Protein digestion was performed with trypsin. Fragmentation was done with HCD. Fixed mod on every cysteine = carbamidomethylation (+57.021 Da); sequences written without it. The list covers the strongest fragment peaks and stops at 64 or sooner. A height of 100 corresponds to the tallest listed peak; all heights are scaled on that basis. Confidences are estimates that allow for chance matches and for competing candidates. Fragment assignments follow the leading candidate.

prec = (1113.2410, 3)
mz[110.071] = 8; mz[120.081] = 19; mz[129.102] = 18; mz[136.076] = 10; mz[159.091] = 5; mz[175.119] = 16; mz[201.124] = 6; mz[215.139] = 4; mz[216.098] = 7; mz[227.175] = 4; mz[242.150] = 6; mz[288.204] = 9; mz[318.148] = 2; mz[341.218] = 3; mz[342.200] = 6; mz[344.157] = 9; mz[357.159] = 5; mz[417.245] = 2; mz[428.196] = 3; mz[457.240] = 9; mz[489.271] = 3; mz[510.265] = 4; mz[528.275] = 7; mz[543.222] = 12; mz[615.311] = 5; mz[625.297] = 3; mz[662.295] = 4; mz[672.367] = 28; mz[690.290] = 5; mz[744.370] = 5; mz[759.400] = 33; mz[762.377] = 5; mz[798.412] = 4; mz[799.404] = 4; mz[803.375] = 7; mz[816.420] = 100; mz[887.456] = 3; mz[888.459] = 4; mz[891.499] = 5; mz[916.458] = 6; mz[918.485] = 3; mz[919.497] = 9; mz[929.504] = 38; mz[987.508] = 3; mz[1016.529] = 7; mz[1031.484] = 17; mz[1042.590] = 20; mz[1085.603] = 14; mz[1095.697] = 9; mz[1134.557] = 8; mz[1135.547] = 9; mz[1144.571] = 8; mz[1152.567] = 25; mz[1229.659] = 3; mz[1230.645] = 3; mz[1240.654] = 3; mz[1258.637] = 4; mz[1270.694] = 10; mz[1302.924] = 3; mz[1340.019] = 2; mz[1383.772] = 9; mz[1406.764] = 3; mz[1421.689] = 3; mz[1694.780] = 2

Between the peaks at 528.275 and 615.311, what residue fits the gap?
They sit 87.036 apart, and that matches serine (S) (residue mass 87.032).

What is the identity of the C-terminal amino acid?
Arginine [R].

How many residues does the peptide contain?
The peptide is 30 residues long.

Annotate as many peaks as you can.
ion	m/z
y1	175.119
y2	288.204
y3	417.245
y6	672.367
y7	759.400
y8	816.420
y9	929.504
y10	1042.590
y12	1270.694
y13	1383.772
b2	216.098
b3	344.157
b4	457.240
b5	528.275
b6	615.311
b7	762.377
b10	1152.567
b15	1694.780
y8-H2O	798.412
b5-H2O	510.265
b7-H2O	744.370
b10-H2O	1134.557
b10-NH3	1135.547
int. II	227.175
int. QL	242.150
int. IID	342.200
int. PCV	357.159
int. PCVA	428.196
int. DFII	489.271
int. PCVAD	543.222
int. PCVADF	690.290
imm F	120.081
imm Y	136.076

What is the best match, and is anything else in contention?
1) SQQLASFYNLPCVADFIIDILLGSPSAEIR | very high

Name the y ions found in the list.
y1, y2, y3, y6, y7, y8, y9, y10, y12 and y13.

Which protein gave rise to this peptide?
Ubiquitin carboxyl-terminal hydrolase 24 (USP24, Q9UPU5), residues 1422 to 1451.